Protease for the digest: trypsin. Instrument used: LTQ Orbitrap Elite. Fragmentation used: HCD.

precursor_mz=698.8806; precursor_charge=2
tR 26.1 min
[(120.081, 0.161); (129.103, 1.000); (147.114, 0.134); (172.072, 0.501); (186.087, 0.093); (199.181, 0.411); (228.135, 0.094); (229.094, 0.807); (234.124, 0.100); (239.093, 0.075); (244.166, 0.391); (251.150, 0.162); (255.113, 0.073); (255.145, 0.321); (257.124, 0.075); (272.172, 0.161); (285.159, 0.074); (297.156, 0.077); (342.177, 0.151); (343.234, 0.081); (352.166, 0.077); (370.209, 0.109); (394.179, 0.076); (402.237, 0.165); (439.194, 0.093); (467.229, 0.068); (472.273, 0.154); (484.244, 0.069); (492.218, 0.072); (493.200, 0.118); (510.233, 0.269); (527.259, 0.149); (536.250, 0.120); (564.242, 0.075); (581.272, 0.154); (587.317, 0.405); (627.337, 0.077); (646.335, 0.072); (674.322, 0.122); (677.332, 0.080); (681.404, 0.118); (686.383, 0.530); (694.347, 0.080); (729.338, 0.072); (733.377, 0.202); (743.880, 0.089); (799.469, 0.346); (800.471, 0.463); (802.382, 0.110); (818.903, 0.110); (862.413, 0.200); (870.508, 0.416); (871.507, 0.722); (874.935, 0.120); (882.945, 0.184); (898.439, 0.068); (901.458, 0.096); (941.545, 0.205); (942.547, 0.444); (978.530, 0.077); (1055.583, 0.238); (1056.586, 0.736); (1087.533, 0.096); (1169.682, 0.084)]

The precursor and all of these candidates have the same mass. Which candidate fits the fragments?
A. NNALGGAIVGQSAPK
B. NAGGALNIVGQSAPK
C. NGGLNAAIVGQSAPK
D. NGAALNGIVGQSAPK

Best fit: C
Matched ions (b and y): 9 for A, 8 for B, 13 for C and 7 for D.

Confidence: 99%
Identified fragments: 129.103 y1-H2O; 147.114 y1; 172.072 b2; 228.135 int(GGL); 229.094 b3; 244.166 y2; 257.124 int(NAA); 285.159 int(GLN); 342.177 b4; 370.209 int(LNAA); 402.237 y4; 439.194 b5-NH3; 510.233 b6-NH3; 527.259 b6; 581.272 b7-NH3; 587.317 y6; 686.383 y7; 694.347 b8-NH3; 799.469 y8; 870.508 y9; 941.545 y10; 1055.583 y11